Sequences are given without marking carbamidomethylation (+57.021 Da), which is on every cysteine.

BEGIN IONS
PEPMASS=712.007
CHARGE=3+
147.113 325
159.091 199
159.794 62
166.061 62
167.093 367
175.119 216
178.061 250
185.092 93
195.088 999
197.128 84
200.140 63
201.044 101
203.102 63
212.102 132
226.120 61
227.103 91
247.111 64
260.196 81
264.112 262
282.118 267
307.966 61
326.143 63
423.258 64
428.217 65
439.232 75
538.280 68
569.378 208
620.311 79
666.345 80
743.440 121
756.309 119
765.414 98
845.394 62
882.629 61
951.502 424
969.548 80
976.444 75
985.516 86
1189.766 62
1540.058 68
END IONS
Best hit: GHSVCTNPSDKWVQDYIK, 99%
Modifications: only the fixed ones | Matched intensity: 54% | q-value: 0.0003 | Protein match: C-C motif chemokine 14 (CCL14, Q16627) | Position in protein: 71-88 | Protein's organism: Homo sapiens | Residues the ladder does not order: G1-H2, V4-N7, P8-W12, Q14-D15
Assigned peaks:
147.11: y1
159.09: imm W
167.09: a2
185.09: int. PS
195.09: b2
212.10: int. NP
260.20: y2
264.11: b3-18
282.12: b3
423.26: y3
428.22: int. PSDK
666.35: y5
756.31: b7
765.41: y6

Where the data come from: The sample was taken from Homo sapiens. The sample: material: cerebrospinal fluid. The protein sample was treated with trypsin for digestion. The data come from Q Exactive. The peak lists were processed by MaxQuant, which moves fragments of known charge to their 1+ m/z.